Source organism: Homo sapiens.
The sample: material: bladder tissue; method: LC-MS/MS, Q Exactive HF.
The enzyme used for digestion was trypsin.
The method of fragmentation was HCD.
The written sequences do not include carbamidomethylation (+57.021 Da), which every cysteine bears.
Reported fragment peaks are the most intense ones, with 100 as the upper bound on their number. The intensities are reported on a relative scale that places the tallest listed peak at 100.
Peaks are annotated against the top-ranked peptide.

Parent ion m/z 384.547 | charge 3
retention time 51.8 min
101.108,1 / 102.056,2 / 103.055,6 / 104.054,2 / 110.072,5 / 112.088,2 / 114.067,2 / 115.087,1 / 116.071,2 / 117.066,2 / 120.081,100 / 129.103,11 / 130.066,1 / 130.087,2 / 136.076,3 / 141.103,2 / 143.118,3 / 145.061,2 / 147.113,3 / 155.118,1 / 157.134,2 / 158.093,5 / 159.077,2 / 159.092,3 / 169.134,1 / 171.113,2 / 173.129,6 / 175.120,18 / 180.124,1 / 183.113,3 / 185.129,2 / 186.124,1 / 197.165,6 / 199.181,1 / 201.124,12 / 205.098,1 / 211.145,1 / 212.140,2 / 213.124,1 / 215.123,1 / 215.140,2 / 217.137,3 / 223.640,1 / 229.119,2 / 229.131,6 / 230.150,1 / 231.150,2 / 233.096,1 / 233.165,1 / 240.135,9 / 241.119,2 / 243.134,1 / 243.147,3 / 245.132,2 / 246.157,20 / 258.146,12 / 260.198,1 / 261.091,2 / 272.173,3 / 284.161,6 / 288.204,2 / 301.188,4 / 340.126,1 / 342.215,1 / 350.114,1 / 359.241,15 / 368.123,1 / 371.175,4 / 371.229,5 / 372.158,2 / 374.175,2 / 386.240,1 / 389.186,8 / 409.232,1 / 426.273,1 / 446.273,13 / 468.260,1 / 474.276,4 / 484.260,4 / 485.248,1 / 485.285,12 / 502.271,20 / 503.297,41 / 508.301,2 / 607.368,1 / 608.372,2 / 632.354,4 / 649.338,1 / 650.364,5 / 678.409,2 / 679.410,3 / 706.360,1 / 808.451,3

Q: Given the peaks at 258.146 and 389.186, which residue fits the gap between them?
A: The gap amounts to 131.040; the matching residue is methionine (M) at residue mass 131.040.

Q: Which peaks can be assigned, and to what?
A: y1 (175.120) | y2 (246.157) | y3 (359.241) | y3 2+ (180.124) | y4 (446.273) | y4 2+ (223.640) | y5 (503.297) | y6 (650.364) | b2 (258.146) | b3 (389.186) | b4 (502.271) | b5 (649.338) | b6 (706.360) | y1-NH3 (158.093) | y2-NH3 (229.131) | y3-NH3 (342.215) | y5-H2O (485.285) | y5-H2O 2+ (243.147) | y6-H2O (632.354) | b2-H2O (240.135) | b2-NH3 (241.119) | b3-H2O (371.175) | b3-NH3 (372.158) | b4-H2O (484.260) | b4-NH3 (485.248) | a1 (101.108) | a2 (230.150) | a4 (474.276) | internal GS-CO (117.066) | internal GS (145.061) | internal LA-CO (157.134) | internal SL-CO (173.129) | internal SL-H2O (183.113) | internal LA (185.129) | internal SL (201.124) | internal FG (205.098) | internal ML-CO (217.137) | internal EM-CO (233.096) | internal ML (245.132) | internal EM (261.091) | internal EML (374.175) | imm(E) (102.056) | imm(M) (104.054) | imm(R-NH3) (112.088) | imm(F) (120.081)

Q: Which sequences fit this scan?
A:
#1 KEMLFGSLAR	99%
Further peaks fit a co-eluting peptide: LDIEAVVHPR [z=3] - b2 (229.119) | y2 (272.173) | y3 (409.232) | y4 (508.301) | y5 (607.368) | y6 (678.409)